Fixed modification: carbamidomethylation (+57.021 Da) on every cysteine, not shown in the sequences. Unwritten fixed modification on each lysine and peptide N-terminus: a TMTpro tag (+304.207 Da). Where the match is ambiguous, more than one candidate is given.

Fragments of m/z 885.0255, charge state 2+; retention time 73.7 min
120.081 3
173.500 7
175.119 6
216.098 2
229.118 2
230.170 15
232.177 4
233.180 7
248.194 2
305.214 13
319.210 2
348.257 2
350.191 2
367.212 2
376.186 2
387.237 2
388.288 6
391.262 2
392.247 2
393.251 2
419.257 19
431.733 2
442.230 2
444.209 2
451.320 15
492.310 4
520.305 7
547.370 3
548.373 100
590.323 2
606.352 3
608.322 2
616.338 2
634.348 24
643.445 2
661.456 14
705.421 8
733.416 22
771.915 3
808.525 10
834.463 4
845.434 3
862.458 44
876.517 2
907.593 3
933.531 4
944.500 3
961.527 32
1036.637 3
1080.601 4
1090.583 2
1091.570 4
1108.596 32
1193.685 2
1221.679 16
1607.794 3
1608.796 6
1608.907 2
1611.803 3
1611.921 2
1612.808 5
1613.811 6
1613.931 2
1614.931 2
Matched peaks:
mz,ion
451.320,y1
548.373,y2
661.456,y3
808.525,y4
907.593,y5
1036.637,y6
419.257,b1
520.305,b2
634.348,b3
733.416,b4
862.458,b5
961.527,b6
1108.596,b7
1221.679,b8
643.445,y3-H2O
616.338,b3-H2O
845.434,b5-NH3
944.500,b6-NH3
1090.583,b7-H2O
1091.570,b7-NH3
391.262,a1
492.310,a2
606.352,a3
705.421,a4
834.463,a5
933.531,a6
1080.601,a7
1193.685,a8
876.517,p-NH3²⁺
216.098,TN internal
229.118,VE internal
376.186,EVF internal
442.230,NVEV internal
444.209,TNVE internal
120.081,immonium F
305.214,intact tag
Leading candidate: NTNVEVFLPK
Posterior probability: 0.99
Calculated mass: 1768.0380 Da
Precursor mass error: -0.9 ppm
Matched intensity: 80%
Bond coverage: 9 of 9
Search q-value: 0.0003
Species: Rattus norvegicus
Residues whose order the peaks leave open: none

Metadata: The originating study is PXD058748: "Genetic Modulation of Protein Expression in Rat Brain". The analysed material came from Rattus norvegicus. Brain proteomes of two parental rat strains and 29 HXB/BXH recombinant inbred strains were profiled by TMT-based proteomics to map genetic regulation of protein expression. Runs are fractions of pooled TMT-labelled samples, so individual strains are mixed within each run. Experimental condition: material: whole brain. The protease here was trypsin. Acquisition details: instrument Orbitrap Fusion, fragmentation HCD.